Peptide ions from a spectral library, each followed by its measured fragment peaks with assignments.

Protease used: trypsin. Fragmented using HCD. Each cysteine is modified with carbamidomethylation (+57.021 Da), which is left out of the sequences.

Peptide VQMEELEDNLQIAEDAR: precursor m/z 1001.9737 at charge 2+
169.1338:38  175.1191:19[y1]  197.1288:53  211.1084:21[b2-NH3]  213.0872:18
215.1396:14[int. EL-CO]  228.1345:90[b2]  243.1345:13[int. EL]  246.1563:80[y2]  256.1440:16
259.0932:12[int. EE]  261.0906:14[int. ME]  261.1574:13  268.1658:42  284.1404:10
326.1708:12  344.1825:15  359.1751:17[b3]  361.1838:18[y3]  390.1331:28[int. MEE]
413.1808:16  450.2216:9  480.2457:24  490.2247:11[y4]  524.2491:12
528.2081:14  561.2619:51[y5]  576.3165:10  617.2574:11[b5]  631.2890:14
637.3297:12  674.3458:36[y6]  675.3382:13  690.3495:10  702.3314:11
721.3715:9  735.3793:76  762.8598:27  790.3428:9  802.4039:35[y7]
868.9033:9  898.4448:50  904.4156:15  915.4924:16[y8]  997.5092:32
1029.5322:39[y9]  1112.5367:37  1135.4896:15  1144.5605:47[y10]  1201.5547:9
1241.5889:32  1248.5762:10  1273.6095:48[y11]  1349.7042:9  1386.6832:36[y12]
1387.6681:29  1388.6992:11  1515.7212:28[y13]  1516.7629:28  1524.7131:100
1639.7312:9  1644.7671:25[y14]  1736.8051:34  1775.8114:34[y15]
Assignment confidence: 0.99

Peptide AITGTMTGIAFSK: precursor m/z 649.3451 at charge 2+
101.0716:3  102.0555:3  104.0534:7[immonium M]  110.0718:5  120.0811:12[immonium F]
129.1026:10[y1-H2O]  130.0865:6[y1-NH3]  136.0759:11  143.1178:3[int. GI-CO]  147.1130:13[y1]
155.1180:8  157.1338:100[a2]  159.0768:9[int. TG]  171.1130:4[int. GI]  175.1183:7
185.1287:39[b2]  185.1644:4  187.1438:4[int. IT-CO]  199.1073:3  201.1236:4
203.1211:11  205.1004:3[int. TM-CO]  207.1129:5  213.1599:5  215.1392:6[int. IT]
216.1349:5[y2-H2O]  219.1492:3  231.1169:6  233.0956:4[int. TM]  234.1452:15[y2]
242.1136:7[int. TGT-H2O]  242.1507:4[int. GIA]  243.1335:4  260.1244:9[int. TGT]  272.1614:3[int. ITG]
286.1776:6[b3]  288.2038:3  297.1561:4  313.1510:4  325.1880:4[b4-H2O]
328.1133:11  343.1985:4[b4]  373.1533:3  381.2130:13[y3]  426.2335:3[b5-H2O]
452.2509:22[y4]  469.2435:6[y9-H2O(2+)]  490.2645:4  548.2802:5[y11-H2O(2+)]  565.3351:4[y5]
622.3572:13[y6]  644.3220:5  715.3464:4[b8-H2O]  723.4059:21[y7]  757.4078:5
823.4343:3  854.4420:11[y8]  856.4799:3  952.4709:4  955.4892:8[y9]
1012.5116:12[y10]  1066.5380:6  1095.5433:6[y11-H2O]  1113.5577:21[y11]
Assignment confidence: 0.99